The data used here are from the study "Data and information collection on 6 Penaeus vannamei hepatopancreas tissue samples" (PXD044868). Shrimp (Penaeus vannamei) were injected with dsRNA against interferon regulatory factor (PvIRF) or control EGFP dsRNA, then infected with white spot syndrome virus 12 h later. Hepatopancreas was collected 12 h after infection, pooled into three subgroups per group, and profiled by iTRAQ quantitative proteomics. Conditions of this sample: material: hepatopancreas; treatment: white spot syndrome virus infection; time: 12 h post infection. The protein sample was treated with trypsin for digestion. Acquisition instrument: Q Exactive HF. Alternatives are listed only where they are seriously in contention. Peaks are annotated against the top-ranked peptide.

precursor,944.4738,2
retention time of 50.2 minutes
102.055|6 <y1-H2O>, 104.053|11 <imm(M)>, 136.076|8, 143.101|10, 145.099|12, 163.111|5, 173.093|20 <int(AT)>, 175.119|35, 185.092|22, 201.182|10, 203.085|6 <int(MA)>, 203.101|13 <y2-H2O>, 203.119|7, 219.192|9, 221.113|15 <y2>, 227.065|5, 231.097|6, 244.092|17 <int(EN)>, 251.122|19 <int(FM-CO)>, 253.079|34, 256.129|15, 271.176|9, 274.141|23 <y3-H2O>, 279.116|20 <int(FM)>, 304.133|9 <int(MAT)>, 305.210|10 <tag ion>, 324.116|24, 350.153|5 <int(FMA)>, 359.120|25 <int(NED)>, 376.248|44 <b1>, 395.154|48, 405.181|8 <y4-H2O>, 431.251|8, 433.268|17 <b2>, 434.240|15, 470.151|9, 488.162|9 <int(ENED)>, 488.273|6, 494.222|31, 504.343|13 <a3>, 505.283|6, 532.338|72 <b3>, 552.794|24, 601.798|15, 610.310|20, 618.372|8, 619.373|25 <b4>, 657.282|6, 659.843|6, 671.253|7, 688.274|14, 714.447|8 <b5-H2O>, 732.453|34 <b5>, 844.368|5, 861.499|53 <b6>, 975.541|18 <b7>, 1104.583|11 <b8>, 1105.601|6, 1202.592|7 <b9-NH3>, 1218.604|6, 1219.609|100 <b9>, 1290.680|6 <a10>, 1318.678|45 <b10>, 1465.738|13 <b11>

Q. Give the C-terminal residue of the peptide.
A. T (threonine).

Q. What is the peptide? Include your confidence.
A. [+304.2054]-AGVSLENEDVFMATT - 99%